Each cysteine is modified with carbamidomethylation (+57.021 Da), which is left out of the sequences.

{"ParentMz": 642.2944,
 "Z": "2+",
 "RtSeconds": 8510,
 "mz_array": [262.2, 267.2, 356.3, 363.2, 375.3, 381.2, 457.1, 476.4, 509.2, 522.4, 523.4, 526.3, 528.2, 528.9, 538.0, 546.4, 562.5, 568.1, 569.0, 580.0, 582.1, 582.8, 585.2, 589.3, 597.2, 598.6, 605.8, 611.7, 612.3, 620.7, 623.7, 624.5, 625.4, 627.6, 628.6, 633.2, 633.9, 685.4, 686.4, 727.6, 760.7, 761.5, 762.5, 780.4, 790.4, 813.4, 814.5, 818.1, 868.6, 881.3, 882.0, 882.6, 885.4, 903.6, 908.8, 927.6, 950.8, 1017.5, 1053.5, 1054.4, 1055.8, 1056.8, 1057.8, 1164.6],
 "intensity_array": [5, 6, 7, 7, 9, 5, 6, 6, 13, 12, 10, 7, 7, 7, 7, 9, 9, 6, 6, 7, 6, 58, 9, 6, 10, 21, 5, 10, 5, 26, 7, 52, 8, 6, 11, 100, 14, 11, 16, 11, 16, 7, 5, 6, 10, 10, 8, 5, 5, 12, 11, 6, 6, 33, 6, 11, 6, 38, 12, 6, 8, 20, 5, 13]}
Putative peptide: VDALM(+15.99)DEINFT (prob. 99%)
Mods: oxidation on M5
Formula: C55H86N12O21S
Precursor mass error: -0.7 ppm
Matched intensity: 28%
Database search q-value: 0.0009
Measured neutral mass: 1282.574 Da
Peptide ends: one end was not made by the enzyme
Residues whose order the peaks leave open: V1-M5, D6-E7
What each peak is:
267.2,y_2
363.2,y_3-H2O
476.4,y_4-H2O
546.4,b_5
633.2,prec-H2O²⁺
790.4,b_7
903.6,b_8
1017.5,b_9
1164.6,b_10

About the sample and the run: In terms of species, the sample is from Sus scrofa domesticus. Experimental condition: material: decellularized breast fatty tissue extracellular matrix. The peptides result from digestion with trypsin. The peptides were measured on LTQ Orbitrap Elite. Low-resolution MS/MS; allow 0.5 m/z on fragment masses.